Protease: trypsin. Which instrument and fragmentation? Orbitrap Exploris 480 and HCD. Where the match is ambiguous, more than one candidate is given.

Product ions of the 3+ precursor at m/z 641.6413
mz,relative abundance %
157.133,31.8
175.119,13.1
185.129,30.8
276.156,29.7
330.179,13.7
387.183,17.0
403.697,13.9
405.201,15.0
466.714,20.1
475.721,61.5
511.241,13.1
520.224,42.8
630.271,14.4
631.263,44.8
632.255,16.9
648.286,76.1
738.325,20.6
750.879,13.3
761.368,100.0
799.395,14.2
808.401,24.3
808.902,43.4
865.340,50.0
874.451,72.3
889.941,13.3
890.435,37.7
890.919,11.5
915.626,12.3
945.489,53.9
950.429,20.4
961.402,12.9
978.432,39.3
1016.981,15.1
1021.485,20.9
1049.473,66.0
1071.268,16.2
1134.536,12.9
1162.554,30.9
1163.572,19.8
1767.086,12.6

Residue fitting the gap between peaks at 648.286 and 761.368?
Gap of 113.082 observed, consistent with residue mass 113.084 for leucine or isoleucine (L/I).

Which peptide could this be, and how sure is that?
- GSYDDRNGLALIQDEEK: 99%

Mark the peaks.
157.133 int(LA-CO)
185.129 int(LA)
276.156 y2
387.183 y3-H2O
405.201 y3
520.224 y4
630.271 y5-H2O
631.263 y5-NH3
648.286 y5
750.879 y13 2+
761.368 y6
799.395 y14-H2O 2+
808.401 y14 2+
808.902 y14 2+ iso1
865.340 b8
874.451 y7
889.941 y15 2+
945.489 y8
950.429 a9
961.402 b9-NH3
978.432 b9
1049.473 b10
1162.554 b11

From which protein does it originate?
H(+)-transporting two-sector ATPase (RvY_05477-1, A0A1D1UVQ6, Ramazzottius varieornatus), residues 4 to 20.

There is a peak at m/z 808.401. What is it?
Peak m/z 808.401 -> y14 2+: the last 14 residues (DDRNGLALIQDEEK), charge 2+.

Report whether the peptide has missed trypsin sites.
Missed cleavages: 1; C-terminal to R6.